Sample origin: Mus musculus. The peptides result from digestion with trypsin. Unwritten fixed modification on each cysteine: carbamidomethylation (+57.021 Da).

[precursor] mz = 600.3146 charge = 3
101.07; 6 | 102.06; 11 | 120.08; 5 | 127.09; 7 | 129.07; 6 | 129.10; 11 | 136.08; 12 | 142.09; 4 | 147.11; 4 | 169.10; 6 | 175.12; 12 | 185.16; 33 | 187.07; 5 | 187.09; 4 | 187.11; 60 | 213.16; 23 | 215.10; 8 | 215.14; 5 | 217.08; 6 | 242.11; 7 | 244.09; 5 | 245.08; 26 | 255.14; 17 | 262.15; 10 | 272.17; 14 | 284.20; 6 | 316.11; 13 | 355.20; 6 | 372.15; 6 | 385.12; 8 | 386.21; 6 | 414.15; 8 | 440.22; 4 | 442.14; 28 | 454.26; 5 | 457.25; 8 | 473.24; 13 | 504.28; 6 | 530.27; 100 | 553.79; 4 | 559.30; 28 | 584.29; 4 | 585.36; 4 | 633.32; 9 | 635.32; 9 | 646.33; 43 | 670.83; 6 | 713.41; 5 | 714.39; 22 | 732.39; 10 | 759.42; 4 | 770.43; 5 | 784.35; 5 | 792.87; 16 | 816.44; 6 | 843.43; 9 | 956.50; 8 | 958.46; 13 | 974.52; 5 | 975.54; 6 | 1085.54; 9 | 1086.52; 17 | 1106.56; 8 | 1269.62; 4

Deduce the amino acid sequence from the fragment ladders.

The 3+ precursor at m/z 600.3146 corresponds to a neutral mass of 1797.922 Da.

y-ion series, C-terminus onward, starting at 19.018 (water plus a proton):
y1 175.12: +156.10 = R
y2 272.17: +97.05 = P
y3 386.21: +114.04 = N
y4 473.24: +87.03 = S
y5 530.27: +57.03 = G
y7 714.39: +184.12 = a gap consistent with A + L/I
y8 843.43: +129.04 = E
y9 958.46: +115.03 = D
y? 1086.52: +128.06 = a gap consistent with Q, or A + G
Between the last y ion and the whole peptide (MH+): 712.41 = an unassigned stretch

The b series goes from the N-terminus, and its starting value is a proton (1.007):
b2 213.16: +212.15 = a gap consistent with L/I + V
b3 284.20: +71.04 = A
b? 585.36: +301.16 = an unassigned stretch
b? 713.41: +128.05 = Q
b? 770.43: +57.02 = G
b? 956.50: +186.07 = a gap consistent with W, or A + D, or E + G
b? 1085.54: +129.04 = E

The complement of y 958.46 lies 71.05 from b 770.43: A

These steps get as far as [212.15 Da]A[301.16 Da]QGADE[184.12 Da]GSNPR, leaving the gaps open.

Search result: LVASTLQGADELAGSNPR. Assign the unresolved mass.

212.15 Da is LV, whose residues add up to 212.152.
301.16 Da is STL, whose residues add up to 301.164.
184.12 Da is LA, whose residues add up to 184.121.
Total: 1797.922 Da calculated, 1797.922 Da from the precursor.

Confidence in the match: 99%
Peak identities: 101.07 Imm-Q; 102.06 Imm-E; 129.07 internal GA; 175.12 y1; 185.16 a2; 187.07 internal AD; 213.16 b2; 215.14 internal TL; 217.08 internal DE-CO; 244.09 internal GAD; 245.08 internal DE; 255.14 y2-NH3; 272.17 y2; 284.20 b3; 316.11 internal ADE; 372.15 internal QGAD; 386.21 y3; 454.26 b5-H2O; 473.24 y4; 530.27 y5; 584.29 y6-NH3; 585.36 b6; 713.41 b7; 714.39 y7; 770.43 b8; 843.43 y8; 956.50 b10; 958.46 y9; 1085.54 b11; 1086.52 y11
Likely also present: DVDEAYMNKVELESR [z=3] - 215.10 b2; 262.15 y2; 504.28 y4; 633.32 y5; 732.39 y6; 974.52 y8